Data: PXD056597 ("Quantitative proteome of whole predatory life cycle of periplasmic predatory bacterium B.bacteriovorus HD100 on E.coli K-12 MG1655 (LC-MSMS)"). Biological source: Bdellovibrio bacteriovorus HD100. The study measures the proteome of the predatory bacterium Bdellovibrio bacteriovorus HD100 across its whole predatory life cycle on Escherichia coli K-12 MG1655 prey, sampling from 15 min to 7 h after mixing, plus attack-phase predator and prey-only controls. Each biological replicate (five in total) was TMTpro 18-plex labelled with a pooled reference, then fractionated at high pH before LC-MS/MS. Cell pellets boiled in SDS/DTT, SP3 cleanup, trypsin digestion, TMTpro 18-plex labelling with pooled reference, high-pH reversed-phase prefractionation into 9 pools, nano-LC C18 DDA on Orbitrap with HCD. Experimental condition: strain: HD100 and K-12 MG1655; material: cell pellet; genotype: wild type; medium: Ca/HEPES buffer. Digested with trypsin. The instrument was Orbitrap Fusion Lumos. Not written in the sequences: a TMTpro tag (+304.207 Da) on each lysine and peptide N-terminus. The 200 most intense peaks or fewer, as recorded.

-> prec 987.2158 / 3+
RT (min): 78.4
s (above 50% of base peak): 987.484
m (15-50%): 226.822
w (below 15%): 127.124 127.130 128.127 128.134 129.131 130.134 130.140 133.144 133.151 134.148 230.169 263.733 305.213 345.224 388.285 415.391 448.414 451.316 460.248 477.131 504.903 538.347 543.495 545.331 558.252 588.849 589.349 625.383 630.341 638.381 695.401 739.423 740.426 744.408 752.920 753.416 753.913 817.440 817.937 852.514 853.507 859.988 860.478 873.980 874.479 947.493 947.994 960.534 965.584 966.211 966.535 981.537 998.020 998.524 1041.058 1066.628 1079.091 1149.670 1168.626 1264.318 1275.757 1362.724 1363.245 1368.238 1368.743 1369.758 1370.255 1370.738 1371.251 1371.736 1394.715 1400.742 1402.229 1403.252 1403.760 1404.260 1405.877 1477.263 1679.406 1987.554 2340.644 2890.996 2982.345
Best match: PNNKNVNDELM[+15.9949]TLLNSSK, almost certain, 99%
Elemental formula: C108[13C]21H218N28[15N]6O41S | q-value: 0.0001 | Protein's organism: Bdellovibrio bacteriovorus
Peak annotations:
| m/z | ion |
|---|---|
| 127.12 | reporter ion |
| 127.13 | reporter ion |
| 128.13 | reporter ion |
| 128.13 | reporter ion |
| 129.13 | reporter ion |
| 130.13 | reporter ion |
| 130.14 | reporter ion |
| 133.14 | reporter ion |
| 133.15 | reporter ion |
| 134.15 | reporter ion |
| 305.21 | whole tag |
| 451.32 | y1 |
| 538.35 | y2 |
| 588.85 | b5 2+ |
| 589.35 | b5 2+ isotope |
| 625.38 | y3 |
| 630.34 | b3 |
| 638.38 | b6 2+ |
| 695.40 | b7 2+ |
| 739.42 | y4 |
| 740.43 | y4 isotope |
| 744.41 | b8-NH3 2+ |
| 752.92 | b8 2+ |
| 753.42 | b8 2+ isotope |
| 753.91 | b8 2+ 2nd isotope |
| 817.44 | b9 2+ |
| 817.94 | b9 2+ isotope |
| 852.51 | y5 |
| 873.98 | b10 2+ |
| 874.48 | b10 2+ isotope |
| 947.49 | b11 2+ |
| 947.99 | b11 2+ isotope |
| 965.58 | y6 |
| 981.54 | precursor-NH3 3+ |
| 998.02 | b12 2+ |
| 998.52 | b12 2+ isotope |
| 1066.63 | y7 |
| 1149.67 | y8-CH4SO |
| 1275.76 | b6 |